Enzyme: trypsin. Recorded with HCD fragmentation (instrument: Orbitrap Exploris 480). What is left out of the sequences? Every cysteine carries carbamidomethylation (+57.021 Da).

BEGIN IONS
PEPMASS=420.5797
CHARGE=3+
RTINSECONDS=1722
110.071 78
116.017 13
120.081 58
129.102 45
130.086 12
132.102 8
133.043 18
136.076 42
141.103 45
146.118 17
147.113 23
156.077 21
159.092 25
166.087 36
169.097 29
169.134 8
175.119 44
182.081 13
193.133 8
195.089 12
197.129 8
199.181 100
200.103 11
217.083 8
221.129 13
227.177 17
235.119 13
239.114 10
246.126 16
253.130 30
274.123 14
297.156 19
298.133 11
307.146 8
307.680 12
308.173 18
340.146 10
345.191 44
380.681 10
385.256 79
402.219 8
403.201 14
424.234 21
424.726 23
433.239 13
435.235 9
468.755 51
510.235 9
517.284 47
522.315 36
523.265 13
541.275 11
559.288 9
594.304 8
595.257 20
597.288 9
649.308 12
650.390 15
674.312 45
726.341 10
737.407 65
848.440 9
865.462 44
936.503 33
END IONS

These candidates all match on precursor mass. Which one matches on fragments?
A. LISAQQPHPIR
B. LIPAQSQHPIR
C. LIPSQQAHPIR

The peptide is LIPAQSQHPIR (B).

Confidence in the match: near certain
What each peak is: 110.071 imm. H | 141.103 internal-PA-CO | 169.097 internal-PA | 175.119 y1 | 193.133 y3²⁺ | 199.181 a2 | 200.103 internal-AQ | 227.177 b2 | 235.119 internal-HP | 297.156 internal-PAQ | 345.191 y9³⁺ | 385.256 y3 | 424.234 y7-H2O²⁺ | 424.726 y7-NH3²⁺ | 433.239 y7²⁺ | 468.755 y8²⁺ | 517.284 y9²⁺ | 522.315 y4 | 649.308 internal-PAQSQH | 737.407 y6 | 848.440 y7-NH3 | 865.462 y7 | 936.503 y8